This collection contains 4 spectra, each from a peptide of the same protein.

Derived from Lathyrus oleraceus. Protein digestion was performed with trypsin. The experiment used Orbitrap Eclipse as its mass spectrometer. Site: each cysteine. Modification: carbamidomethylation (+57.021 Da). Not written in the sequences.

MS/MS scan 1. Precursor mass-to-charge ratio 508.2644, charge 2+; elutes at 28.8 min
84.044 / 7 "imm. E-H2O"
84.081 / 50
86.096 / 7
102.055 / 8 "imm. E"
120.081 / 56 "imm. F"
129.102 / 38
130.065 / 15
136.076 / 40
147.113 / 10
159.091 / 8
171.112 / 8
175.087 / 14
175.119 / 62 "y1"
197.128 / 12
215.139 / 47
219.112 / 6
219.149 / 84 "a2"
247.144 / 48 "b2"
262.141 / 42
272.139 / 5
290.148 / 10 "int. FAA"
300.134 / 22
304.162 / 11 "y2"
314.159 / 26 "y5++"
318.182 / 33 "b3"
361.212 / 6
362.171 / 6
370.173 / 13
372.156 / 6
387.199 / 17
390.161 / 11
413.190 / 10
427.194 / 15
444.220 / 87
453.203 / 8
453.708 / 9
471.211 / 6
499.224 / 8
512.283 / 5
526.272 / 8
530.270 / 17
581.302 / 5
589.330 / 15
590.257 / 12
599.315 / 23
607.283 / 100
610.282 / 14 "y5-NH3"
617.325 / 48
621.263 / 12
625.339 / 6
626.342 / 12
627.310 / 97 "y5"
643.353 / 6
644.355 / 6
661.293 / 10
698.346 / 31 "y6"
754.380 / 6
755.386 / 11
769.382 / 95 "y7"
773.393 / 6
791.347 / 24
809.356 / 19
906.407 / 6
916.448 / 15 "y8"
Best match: VFAAPPEER
ID confidence: confident
Runners-up: none close

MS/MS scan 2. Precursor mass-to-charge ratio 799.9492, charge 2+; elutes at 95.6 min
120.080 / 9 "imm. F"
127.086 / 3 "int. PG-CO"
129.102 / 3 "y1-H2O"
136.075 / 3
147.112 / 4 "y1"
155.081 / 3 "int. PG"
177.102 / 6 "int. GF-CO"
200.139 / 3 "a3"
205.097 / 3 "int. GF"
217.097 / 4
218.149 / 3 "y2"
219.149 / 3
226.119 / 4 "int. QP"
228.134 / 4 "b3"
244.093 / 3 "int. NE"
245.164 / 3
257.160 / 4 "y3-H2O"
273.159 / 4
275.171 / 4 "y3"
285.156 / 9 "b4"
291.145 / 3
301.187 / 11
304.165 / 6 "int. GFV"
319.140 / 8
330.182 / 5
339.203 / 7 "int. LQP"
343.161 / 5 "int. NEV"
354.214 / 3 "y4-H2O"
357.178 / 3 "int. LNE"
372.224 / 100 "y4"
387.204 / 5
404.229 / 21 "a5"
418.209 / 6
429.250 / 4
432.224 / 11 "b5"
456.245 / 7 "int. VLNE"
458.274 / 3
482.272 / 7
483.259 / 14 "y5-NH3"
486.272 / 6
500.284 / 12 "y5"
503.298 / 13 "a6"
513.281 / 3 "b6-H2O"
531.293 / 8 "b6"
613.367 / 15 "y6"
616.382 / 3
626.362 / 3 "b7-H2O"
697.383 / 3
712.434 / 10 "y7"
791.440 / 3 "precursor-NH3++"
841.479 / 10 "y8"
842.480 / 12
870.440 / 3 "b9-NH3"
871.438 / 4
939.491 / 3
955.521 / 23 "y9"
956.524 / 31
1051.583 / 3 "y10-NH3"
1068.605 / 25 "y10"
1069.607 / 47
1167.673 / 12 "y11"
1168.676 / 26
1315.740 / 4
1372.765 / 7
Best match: GGIGFVLNEVLQPGAK
ID confidence: confident
Runners-up: none close

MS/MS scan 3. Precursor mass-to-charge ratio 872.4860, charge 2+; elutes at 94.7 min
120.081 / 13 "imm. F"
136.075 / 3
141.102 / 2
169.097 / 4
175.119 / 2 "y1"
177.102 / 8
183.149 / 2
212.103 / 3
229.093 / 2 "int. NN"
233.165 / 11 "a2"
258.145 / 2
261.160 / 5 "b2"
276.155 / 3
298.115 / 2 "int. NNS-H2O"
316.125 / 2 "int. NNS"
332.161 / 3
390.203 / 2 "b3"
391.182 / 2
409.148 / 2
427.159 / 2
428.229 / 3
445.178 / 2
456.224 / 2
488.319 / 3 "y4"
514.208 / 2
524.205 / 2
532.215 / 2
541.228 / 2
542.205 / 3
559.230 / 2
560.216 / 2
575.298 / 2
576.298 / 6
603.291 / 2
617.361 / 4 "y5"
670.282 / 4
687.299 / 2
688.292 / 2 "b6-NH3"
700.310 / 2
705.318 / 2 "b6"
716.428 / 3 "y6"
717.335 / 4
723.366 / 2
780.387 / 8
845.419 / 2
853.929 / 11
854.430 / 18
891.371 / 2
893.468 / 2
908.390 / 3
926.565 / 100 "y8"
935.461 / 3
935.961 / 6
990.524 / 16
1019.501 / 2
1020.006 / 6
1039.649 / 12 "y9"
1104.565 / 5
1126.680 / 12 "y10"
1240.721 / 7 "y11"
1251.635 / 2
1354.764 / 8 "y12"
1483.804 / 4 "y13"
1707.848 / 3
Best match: FLENNSIPIVELTVR
ID confidence: confident
Runners-up: none close
Looks chimeric with: GFGGSGNPAYPGGPFFNPLGFGKDEK, charge 3, m/z 872.08; its peaks: y2 276.155, y3 391.182, y5 576.298, y6 723.366, y7 780.387, y8 893.468, b10 908.390, y9 990.524, y10 1104.565, y11 1251.635

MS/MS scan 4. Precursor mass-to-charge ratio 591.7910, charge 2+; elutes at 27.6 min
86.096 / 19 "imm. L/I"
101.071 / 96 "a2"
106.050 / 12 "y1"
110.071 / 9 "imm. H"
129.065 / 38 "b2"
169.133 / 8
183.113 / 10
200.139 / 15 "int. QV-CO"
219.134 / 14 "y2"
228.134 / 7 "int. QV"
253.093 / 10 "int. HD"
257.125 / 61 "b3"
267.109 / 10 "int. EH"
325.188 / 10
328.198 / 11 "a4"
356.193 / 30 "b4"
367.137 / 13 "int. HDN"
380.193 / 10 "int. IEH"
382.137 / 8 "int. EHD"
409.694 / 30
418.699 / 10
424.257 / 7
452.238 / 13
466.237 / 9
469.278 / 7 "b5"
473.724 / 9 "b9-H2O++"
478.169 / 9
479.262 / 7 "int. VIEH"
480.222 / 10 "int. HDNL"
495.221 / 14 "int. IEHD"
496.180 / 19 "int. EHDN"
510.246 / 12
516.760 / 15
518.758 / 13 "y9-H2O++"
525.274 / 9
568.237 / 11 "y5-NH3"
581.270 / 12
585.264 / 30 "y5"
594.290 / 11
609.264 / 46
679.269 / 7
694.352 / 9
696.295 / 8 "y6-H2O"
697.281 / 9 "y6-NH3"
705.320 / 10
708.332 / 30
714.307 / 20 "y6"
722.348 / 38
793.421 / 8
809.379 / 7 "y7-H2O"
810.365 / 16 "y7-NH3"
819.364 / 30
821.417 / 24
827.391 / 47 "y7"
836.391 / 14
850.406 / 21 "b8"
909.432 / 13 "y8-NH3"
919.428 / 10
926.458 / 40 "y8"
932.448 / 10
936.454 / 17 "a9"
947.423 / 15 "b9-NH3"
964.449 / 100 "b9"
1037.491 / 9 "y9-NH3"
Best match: GAQVIEHDNLS
ID confidence: confident
Runners-up: none close

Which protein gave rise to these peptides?
Photosynthetic NDH subunit of subcomplex B 2, chloroplastic (KIW84_032995, A0A9D4XZ08, Pisum sativum).

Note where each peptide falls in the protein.
FLENNSIPIVELTVR (44-58), GGIGFVLNEVLQPGAK (105-120), VFAAPPEER (265-273), GAQVIEHDNLS (345-355).

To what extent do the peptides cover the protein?
51 of 355 residues; coverage 14%.